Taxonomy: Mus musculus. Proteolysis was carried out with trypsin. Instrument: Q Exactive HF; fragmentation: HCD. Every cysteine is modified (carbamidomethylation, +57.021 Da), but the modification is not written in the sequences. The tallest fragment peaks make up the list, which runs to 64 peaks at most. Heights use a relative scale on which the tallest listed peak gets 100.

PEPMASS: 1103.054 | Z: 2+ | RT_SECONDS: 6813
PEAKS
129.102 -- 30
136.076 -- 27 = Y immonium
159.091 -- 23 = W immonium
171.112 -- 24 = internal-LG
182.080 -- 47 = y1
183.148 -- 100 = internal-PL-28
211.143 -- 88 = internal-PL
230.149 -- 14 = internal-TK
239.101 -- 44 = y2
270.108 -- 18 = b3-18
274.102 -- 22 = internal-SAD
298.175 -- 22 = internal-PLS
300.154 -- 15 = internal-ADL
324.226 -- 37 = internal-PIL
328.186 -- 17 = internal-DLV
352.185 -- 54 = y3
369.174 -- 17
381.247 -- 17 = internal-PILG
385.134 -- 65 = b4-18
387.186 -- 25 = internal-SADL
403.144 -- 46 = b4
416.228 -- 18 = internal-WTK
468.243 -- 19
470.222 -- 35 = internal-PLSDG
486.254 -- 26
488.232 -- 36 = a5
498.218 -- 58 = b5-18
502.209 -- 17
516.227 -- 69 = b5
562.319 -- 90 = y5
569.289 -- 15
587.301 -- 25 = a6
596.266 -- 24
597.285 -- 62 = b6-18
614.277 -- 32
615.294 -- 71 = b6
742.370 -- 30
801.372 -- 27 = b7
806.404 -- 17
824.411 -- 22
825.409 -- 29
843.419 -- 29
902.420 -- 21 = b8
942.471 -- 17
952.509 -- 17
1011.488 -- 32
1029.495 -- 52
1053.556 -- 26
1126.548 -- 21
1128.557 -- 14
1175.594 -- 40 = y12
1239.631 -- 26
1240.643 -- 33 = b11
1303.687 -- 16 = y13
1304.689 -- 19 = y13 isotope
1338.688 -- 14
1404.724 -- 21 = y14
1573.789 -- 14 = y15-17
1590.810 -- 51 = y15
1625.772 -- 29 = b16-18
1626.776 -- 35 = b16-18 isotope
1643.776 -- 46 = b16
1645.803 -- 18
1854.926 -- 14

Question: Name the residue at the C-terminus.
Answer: Y, tyrosine.

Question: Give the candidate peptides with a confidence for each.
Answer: ESADLVWTKPLSDGGSPILGY - near certain